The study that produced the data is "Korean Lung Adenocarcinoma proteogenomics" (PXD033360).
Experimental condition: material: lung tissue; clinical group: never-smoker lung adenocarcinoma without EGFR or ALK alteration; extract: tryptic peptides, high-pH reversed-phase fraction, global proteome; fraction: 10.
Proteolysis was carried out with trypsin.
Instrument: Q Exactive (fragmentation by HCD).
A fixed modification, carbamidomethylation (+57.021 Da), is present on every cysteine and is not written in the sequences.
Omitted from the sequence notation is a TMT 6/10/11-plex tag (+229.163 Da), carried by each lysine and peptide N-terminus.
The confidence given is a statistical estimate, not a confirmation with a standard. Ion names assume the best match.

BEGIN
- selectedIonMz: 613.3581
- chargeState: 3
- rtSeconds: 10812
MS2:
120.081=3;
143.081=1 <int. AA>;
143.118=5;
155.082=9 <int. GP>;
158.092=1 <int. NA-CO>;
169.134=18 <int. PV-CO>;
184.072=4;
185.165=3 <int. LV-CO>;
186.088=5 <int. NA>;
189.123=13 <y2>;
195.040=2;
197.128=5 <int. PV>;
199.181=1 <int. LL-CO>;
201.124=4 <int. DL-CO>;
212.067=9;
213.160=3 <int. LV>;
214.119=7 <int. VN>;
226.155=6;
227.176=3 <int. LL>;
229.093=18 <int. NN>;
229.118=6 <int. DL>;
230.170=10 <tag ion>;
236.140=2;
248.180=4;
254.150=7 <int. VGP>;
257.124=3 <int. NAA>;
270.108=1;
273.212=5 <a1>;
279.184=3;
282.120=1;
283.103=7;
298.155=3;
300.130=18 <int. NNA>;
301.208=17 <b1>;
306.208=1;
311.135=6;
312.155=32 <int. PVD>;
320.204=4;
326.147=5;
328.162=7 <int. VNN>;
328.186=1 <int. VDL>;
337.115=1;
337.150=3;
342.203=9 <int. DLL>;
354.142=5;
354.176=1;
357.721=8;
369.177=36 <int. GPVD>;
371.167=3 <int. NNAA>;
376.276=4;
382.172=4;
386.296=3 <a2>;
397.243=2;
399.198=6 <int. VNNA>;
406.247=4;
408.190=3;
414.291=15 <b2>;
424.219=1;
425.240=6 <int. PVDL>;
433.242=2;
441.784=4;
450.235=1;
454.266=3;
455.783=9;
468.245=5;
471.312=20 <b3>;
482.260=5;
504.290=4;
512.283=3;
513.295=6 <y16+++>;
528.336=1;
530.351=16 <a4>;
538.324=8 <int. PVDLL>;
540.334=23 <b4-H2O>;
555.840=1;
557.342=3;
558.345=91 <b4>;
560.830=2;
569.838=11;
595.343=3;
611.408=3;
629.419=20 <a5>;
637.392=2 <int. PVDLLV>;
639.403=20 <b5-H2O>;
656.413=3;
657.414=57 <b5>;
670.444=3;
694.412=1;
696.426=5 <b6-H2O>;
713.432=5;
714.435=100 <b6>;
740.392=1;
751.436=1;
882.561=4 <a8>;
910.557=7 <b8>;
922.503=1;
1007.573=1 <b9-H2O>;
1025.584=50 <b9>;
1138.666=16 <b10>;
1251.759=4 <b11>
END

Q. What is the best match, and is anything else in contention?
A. ALGSVGPVDLLVNNAAV, probability 99%